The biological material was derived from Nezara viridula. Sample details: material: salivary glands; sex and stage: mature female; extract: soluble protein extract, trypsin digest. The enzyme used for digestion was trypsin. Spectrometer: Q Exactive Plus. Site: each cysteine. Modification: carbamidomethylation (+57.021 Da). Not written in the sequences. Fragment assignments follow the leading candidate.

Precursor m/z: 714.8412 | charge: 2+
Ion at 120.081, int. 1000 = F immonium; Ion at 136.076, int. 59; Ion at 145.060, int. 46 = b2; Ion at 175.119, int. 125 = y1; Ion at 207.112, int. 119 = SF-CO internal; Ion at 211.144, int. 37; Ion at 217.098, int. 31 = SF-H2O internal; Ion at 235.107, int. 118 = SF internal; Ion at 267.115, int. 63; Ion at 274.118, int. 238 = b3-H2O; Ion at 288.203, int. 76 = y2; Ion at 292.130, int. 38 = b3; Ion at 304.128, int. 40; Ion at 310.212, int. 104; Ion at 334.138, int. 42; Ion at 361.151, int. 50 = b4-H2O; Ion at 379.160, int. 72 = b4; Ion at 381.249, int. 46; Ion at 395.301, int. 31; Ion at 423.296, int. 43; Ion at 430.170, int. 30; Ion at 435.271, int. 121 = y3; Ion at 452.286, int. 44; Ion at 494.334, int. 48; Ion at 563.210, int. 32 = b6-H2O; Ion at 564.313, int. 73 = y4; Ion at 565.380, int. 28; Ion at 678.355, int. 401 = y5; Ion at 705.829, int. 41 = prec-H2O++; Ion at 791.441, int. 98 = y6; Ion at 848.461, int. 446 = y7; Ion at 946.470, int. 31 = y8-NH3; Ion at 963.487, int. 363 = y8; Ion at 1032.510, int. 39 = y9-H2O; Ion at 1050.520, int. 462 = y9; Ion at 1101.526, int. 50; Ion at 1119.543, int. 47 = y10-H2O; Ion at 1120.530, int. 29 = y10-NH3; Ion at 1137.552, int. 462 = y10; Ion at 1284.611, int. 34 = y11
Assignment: GSFSSDGINEFLR
Posterior probability: 99%
Mods: none; Molecular formula: C62H93N17O22; Calculated mass: 1427.6681 Da; Mass error: -0.2 ppm; Share of listed intensity explained: 87%; Backbone bonds with an ion: 11 of 12; Taxon: Nezara viridula; Precursor neutral mass: 1427.668 Da